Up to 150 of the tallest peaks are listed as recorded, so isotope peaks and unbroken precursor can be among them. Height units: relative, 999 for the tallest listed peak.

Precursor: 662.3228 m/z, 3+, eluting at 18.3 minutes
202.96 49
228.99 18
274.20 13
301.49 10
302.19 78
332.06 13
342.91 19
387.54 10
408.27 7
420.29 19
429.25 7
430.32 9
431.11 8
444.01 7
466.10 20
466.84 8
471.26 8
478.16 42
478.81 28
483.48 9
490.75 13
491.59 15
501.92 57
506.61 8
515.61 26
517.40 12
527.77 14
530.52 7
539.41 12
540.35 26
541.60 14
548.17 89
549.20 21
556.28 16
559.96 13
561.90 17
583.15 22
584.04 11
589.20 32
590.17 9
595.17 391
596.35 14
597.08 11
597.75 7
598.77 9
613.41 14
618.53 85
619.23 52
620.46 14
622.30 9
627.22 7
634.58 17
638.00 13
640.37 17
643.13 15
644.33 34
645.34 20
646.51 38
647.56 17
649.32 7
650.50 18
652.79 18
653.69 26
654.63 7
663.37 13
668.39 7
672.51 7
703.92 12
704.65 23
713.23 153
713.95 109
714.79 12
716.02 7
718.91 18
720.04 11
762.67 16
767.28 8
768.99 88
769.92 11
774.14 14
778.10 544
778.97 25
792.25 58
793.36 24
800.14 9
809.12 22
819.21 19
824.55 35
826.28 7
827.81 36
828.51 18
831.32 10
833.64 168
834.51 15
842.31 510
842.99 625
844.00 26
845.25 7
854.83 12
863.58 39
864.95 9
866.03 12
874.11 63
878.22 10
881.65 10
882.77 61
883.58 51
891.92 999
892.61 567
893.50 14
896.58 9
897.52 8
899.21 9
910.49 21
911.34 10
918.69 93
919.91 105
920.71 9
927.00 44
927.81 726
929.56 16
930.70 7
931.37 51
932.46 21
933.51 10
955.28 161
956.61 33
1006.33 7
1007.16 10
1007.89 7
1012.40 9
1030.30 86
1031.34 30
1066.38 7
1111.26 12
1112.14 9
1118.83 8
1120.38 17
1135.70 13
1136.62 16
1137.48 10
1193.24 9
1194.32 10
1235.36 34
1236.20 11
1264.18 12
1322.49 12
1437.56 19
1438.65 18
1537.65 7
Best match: MAVEETGRGVYEDKC(cam)IK
Probability correct: 99%
Chemical formula: C83H137N23O29S2
Calculated mass: 1983.9394 Da
Matched intensity: 60%
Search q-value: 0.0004
Protein: Aldehyde-alcohol dehydrogenase (C8U37_1337, A0A2T5I843)
Protein's organism: Trichococcus patagoniensis
Observed mass: 1983.947 Da
What each peak is: 202.96 (b2), 302.19 (b3), 478.16 (y7++), 515.61 (b10++), 548.17 (y4), 549.20 (y4 isotope), 595.17 (y15+++), 618.53 (y16+++), 713.23 (y12++), 768.99 (y13-H2O++), 778.10 (y13++), 792.25 (y6), 793.36 (y6 isotope), 833.64 (y14-H2O++ or y14-NH3++), 842.31 (y14++), 863.58 (b15++), 874.11 (b8), 882.77 (y15-H2O++), 891.92 (y15++), 918.69 (y16-H2O++ or y16-NH3++), 919.91 (b16++), 927.81 (y16++), 931.37 (b9), 932.46 (b9 isotope), 955.28 (y7), 1030.30 (b10), 1031.34 (b10 isotope)

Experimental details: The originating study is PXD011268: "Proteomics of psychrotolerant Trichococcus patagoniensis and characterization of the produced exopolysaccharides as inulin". The sample material stems from Trichococcus patagoniensis. Sample details: strain: DSM 18806T; material: cells; treatment: growth at 30 °C; extract: French press lysate, in-gel tryptic digest; fraction: gel slice a. The digesting enzyme was trypsin. Acquisition: CID on LTQ Orbitrap. Fragments were measured at unit resolution, so match them within 0.5 m/z.